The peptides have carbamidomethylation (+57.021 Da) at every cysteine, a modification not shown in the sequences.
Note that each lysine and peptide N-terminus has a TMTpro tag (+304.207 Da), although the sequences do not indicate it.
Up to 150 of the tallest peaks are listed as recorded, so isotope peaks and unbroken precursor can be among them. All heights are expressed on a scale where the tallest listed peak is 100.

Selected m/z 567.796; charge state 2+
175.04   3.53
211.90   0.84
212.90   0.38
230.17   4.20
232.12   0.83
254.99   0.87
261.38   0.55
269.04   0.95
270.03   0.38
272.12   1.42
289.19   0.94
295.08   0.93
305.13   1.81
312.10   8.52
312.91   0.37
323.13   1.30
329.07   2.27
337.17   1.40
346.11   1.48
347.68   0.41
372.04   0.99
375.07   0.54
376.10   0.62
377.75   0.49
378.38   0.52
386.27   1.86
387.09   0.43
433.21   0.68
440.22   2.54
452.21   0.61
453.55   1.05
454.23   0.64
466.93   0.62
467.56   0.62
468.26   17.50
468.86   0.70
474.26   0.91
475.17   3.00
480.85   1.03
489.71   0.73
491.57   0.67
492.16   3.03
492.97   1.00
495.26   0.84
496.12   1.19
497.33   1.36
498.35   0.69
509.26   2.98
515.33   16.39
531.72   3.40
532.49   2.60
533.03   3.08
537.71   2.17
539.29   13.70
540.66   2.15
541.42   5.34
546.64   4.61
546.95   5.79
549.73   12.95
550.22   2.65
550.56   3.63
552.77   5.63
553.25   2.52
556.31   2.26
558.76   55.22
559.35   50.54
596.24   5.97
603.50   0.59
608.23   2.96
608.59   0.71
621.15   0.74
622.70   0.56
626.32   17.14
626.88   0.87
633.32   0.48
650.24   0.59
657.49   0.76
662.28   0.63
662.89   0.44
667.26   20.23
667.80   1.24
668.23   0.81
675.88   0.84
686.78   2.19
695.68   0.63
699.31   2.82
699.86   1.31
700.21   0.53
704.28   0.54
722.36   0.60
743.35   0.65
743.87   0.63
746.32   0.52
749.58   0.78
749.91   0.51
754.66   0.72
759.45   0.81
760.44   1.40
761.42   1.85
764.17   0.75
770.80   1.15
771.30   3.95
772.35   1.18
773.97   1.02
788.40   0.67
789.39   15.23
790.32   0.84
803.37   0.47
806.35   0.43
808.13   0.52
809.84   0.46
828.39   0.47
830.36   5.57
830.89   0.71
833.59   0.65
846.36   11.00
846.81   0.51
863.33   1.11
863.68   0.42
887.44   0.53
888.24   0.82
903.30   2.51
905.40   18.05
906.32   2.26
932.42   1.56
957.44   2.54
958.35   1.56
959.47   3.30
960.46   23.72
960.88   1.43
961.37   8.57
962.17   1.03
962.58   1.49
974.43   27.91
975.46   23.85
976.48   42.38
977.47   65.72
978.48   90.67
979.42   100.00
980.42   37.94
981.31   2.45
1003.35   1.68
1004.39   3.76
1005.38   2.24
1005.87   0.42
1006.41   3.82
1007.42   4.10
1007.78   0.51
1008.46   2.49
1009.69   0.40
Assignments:
y1	175.04
y3-NH3	329.07
a1	440.22
b1	468.26
y4-NH3	492.16
y4-NH3 iso1	492.97
y4	509.26
b2	539.29
p-H2O 2+	558.76
y5	596.24
b3-H2O	608.23
b3	626.32
y6	667.26
b4-H2O	771.30
b4-H2O iso1	772.35
b4	789.39
b4 iso1	790.32
b5	846.36
b6	960.46
Interpretation: YASYGNR
Posterior probability: 99%
Other possibilities: -
Monoisotopic mass: 1133.5790 Da
Explained intensity: 23%
Bond coverage: 6 of 6
Organism: Streptomyces formicae
Order not shown by the fragments: none

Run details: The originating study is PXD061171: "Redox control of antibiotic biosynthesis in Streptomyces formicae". The sample is from Streptomyces formicae. The peptides result from digestion with trypsin. Setup: Orbitrap Eclipse, CID. Fragments were measured at unit resolution, so match them within 0.5 m/z.